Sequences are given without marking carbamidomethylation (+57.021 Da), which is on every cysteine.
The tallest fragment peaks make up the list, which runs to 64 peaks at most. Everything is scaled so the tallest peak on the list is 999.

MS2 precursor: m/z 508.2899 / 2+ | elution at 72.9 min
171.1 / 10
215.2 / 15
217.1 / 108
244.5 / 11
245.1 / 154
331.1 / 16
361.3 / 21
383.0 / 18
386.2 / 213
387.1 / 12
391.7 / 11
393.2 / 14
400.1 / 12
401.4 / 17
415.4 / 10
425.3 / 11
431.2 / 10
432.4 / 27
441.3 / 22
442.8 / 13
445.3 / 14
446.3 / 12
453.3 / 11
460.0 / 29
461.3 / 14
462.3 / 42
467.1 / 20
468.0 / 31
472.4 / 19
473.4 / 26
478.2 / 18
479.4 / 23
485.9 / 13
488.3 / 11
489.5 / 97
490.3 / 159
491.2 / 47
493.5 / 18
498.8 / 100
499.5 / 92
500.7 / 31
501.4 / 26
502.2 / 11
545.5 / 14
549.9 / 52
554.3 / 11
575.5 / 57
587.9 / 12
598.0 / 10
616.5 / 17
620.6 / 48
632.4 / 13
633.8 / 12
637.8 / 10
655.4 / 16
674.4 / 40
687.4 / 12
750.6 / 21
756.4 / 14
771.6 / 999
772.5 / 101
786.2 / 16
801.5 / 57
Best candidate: PFPVITWR
Confidence: 0.99
PTMs: none
Monoisotopic mass: 1014.5651 Da
Mass error: +0.2 ppm
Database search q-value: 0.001
Observed mass: 1014.565 Da
Cleavage: one end was not made by the enzyme
Identified fragments: 217.1 is a2; 245.1 is b2; 361.3 is y2; 386.2 is y6(2+); 441.3 is b4; 460.0 is y7(2+); 462.3 is y3; 499.5 is p-H2O(2+); 575.5 is y4; 674.4 is y5; 771.6 is y6; 772.5 is y6 M+1

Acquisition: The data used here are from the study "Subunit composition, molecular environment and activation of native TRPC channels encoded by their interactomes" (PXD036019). The study's record names Mus musculus and Rattus norvegicus. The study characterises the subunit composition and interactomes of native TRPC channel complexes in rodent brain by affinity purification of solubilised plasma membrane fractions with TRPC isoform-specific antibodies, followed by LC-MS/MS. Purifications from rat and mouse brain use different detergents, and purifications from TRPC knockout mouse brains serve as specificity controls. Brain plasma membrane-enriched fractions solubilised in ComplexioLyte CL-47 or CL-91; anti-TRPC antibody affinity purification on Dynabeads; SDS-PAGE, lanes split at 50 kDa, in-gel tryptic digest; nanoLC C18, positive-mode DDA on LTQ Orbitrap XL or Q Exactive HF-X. Proteins were digested with trypsin. MS2 resolution: low (0.5 m/z tolerance).